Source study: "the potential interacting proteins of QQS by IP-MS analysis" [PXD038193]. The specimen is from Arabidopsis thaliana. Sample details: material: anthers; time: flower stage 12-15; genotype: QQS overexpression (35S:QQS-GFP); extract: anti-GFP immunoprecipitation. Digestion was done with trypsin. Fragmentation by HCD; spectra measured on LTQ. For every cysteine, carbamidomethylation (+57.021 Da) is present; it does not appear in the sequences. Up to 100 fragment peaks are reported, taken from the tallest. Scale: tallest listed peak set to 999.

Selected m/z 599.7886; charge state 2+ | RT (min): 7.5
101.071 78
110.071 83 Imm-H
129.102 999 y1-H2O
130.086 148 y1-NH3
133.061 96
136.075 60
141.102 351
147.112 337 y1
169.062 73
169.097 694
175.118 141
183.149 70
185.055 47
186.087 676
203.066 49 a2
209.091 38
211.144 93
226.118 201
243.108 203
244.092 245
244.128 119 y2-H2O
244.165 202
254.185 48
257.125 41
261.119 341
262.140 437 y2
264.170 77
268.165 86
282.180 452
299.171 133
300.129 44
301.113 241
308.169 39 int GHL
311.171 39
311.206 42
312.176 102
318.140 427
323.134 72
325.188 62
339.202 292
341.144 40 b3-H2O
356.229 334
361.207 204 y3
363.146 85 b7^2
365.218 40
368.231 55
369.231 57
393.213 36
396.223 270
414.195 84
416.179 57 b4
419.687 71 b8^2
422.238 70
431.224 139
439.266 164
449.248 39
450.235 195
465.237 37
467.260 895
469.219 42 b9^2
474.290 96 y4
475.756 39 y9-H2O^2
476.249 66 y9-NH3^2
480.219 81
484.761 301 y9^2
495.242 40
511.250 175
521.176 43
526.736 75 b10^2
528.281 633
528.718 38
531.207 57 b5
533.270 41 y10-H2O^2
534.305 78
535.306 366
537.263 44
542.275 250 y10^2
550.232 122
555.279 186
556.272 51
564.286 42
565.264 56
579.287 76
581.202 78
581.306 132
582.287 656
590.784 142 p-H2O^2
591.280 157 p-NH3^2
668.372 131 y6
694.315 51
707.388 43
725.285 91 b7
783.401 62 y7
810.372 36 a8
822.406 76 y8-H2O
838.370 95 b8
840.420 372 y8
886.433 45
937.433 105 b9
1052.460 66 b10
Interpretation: DDKGDGHLVDK
Posterior probability: 0.99
Modified residues: none
Theoretical neutral mass: 1197.5626 Da
Precursor mass error: +0.1 ppm
Matched intensity: 31%
Bond coverage: 9 of 10
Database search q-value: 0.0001
Source protein: 6-phosphogluconate dehydrogenase, decarboxylating 2 (PGD2, Q9FWA3)
Location: 248-258
Taxon: Arabidopsis thaliana
Neutral mass: 1197.563 Da
Residues whose order the peaks leave open: G6-H7